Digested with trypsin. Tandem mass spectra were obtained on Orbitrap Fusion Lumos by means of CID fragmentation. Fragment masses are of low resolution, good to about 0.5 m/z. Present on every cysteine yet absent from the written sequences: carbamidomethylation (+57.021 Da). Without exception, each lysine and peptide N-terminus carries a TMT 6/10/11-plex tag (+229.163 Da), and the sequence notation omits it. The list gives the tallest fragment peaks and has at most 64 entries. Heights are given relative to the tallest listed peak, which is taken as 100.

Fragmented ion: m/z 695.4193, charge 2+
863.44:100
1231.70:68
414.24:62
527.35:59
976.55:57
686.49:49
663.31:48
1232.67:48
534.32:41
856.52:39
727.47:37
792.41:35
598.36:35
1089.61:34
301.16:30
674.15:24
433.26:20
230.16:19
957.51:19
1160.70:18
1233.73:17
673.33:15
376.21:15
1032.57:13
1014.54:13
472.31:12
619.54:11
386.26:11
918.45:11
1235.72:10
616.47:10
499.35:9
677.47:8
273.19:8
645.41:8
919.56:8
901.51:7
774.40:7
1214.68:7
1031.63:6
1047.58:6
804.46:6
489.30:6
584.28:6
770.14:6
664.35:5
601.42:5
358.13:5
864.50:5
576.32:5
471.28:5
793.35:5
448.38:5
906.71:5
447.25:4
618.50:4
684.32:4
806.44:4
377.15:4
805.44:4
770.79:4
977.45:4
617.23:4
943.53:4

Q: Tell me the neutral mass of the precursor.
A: The neutral mass is 1388.824 Da, from (m/z − 1.00728) × 2.

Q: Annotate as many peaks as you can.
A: y6 = 863.44 | b2 = 414.24 | b3 = 527.35 | y7 = 976.55 | prec-18^2+ = 686.49 | y4 = 663.31 | y3 = 534.32 | b6 = 856.52 | b5 = 727.47 | y5 = 792.41 | b4 = 598.36 | y8 = 1089.61 | b1 = 301.16 | y2 = 433.26 | b7 = 957.51 | y1 = 376.21 | b8 = 1014.54 | a2 = 386.26 | a3 = 499.35 | a1 = 273.19 | y4-18 = 645.41 | y5-18 = 774.40 | y4 iso1 = 664.35 | y6 iso1 = 864.50 | y5 iso1 = 793.35 | y1 iso1 = 377.15 | y7 iso1 = 977.45

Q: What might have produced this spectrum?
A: ALIAEETGK (99%)